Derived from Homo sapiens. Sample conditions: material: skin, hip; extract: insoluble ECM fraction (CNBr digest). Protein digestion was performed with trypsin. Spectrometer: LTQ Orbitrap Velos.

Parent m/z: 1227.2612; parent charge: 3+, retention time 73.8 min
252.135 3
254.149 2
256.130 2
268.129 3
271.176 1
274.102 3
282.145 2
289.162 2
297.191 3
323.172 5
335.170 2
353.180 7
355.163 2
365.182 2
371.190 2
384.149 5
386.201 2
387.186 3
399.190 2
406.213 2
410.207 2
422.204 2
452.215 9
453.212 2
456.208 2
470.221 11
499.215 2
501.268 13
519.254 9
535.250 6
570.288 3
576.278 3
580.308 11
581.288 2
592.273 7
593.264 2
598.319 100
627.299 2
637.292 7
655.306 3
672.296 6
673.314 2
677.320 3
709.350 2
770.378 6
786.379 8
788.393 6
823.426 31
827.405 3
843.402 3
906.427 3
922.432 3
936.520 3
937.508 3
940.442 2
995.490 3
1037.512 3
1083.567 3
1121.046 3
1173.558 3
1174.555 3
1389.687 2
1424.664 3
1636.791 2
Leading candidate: TGDAGPVGPPGPP[Oxidation]GPPGPP[Oxidation]GPPSAGFDFSFLPQPPQEK [speculative]; else TGDAGPVGPP[Oxidation]GPPGPPGPP[Oxidation]GPPSAGFDFSFLPQPPQEK [speculative]; else TGDAGPVGPPGPP[Oxidation]GPP[Oxidation]GPPGPPSAGFDFSFLPQPPQEK [speculative]
Precursor neutral mass: 3678.762 Da
Peak assignments (best match):
252.135 3 GPP internal
254.149 2 GPV internal
256.130 2 PSA internal
268.129 3 GPP[Oxidation] internal
271.176 1 unassigned
274.102 3 b3
282.145 2 PPS internal
289.162 2 unassigned
297.191 3 unassigned
323.172 5 PQP internal
335.170 2 unassigned
353.180 7 PPSA internal
355.163 2 PQE internal
365.182 2 PGPP[Oxidation] internal
371.190 2 unassigned
384.149 5 b5-H2O
386.201 2 y3-H2O
387.186 3 y3-NH3
399.190 2 unassigned
406.213 2 unassigned
410.207 2 unassigned
422.204 2 PGPP[Oxidation]G internal
452.215 9 PPQE internal
453.212 2 unassigned
456.208 2 unassigned
470.221 11 unassigned
499.215 2 b6
501.268 13 y4
519.254 9 PPGPP[Oxidation]G internal
535.250 6 unassigned
570.288 3 unassigned
576.278 3 unassigned
580.308 11 y5-H2O
581.288 2 y5-NH3
592.273 7 unassigned
593.264 2 unassigned
598.319 100 y5
627.299 2 unassigned
637.292 7 b8-H2O
655.306 3 b8
672.296 6 unassigned
673.314 2 unassigned
677.320 3 PQPPQE internal
709.350 2 y6-NH3
770.378 6 unassigned
786.379 8 unassigned
788.393 6 unassigned
823.426 31 y7
827.405 3 unassigned
843.402 3 unassigned
906.427 3 b11
922.432 3 unassigned
936.520 3 y8
937.508 3 unassigned
940.442 2 unassigned
995.490 3 unassigned
1037.512 3 unassigned
1083.567 3 y9
1121.046 3 unassigned
1173.558 3 b14
1174.555 3 b14 M+1
1389.687 2 unassigned
1424.664 3 b17
1636.791 2 y14